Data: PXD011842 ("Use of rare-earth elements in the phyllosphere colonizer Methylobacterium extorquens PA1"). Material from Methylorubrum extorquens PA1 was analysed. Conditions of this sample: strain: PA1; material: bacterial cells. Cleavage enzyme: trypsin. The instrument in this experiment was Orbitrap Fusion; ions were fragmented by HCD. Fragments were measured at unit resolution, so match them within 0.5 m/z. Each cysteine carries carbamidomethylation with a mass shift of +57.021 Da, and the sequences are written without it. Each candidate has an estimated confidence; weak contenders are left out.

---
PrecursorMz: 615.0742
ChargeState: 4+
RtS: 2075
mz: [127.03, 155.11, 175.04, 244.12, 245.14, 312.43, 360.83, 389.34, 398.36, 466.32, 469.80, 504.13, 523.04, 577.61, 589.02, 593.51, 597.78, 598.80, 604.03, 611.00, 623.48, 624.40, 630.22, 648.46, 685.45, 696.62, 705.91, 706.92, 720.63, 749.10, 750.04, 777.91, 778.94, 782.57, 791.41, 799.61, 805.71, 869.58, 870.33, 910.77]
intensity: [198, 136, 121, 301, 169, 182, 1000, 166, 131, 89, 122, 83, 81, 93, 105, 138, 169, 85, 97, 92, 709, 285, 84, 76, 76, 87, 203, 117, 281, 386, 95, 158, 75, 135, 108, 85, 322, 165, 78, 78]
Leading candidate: GEQGLKGETGPKGEAGLAGPPGAPGPK
Confidence: very likely, 90%
Chemical formula: C106H173N31O36
Theoretical neutral mass: 2456.2660 Da
Precursor mass error: +0.7 ppm
Share of listed intensity explained: 59%
Backbone bonds with an ion: 8 of 26
Precursor neutral mass: 2456.268 Da
Residues whose order the peaks leave open: G1-E8, T9-G16, P21-A23, P24-G25, P26-K27
Ion assignments: 244.12 = y2, 398.36 = y4, 623.48 = y7, 312.43 = y7 2+, 360.83 = y8 2+, 389.34 = y9 2+, 799.61 = b8, 749.10 = b16 2+, 805.71 = b17 2+, 869.58 = b19 2+, 782.57 = b8-NH3, 720.63 = y8 or b15 2+, 611.00 = p-H2O 4+, 624.40 = y7 isotope